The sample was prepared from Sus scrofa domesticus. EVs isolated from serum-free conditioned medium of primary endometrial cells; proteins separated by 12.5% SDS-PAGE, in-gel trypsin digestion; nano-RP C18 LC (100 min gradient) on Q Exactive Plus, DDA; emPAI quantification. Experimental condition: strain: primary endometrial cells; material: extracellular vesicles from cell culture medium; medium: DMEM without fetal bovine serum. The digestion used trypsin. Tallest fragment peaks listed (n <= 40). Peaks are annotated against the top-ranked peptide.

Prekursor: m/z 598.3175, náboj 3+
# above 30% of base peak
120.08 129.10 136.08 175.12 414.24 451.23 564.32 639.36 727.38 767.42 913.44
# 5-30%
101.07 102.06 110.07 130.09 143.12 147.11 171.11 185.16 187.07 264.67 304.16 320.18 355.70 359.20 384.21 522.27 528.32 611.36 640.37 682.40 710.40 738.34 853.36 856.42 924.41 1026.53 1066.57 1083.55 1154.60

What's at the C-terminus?
Arginine (R)

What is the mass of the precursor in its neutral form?
The value is 1791.931 Da, the product of (m/z − 1.00728) and 3.

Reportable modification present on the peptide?
No reportable modification.

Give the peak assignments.
913.44 is y7; 767.42 is b8; 136.08 is Y immonium; 414.24 is b4; 120.08 is F immonium; 727.38 is y5; 175.12 is y1; 639.36 is b6; 451.23 is y3; 564.32 is y4; 1083.55 is y9; 856.42 is y6; 355.70 is b7++; 143.12 is internal GL-CO; 101.07 is Q immonium; 320.18 is b6++; 187.07 is internal GE; 710.40 is b7; 102.06 is E immonium; 682.40 is a7; 1154.60 is y10; 1066.57 is b11; 611.36 is a6; 171.11 is internal GL; 384.21 is b8++; 1026.53 is y8; 304.16 is y2

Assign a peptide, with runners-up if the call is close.
RLSGPQAGLGEYLFER
Confidence: 0.99
Alternative assignments: -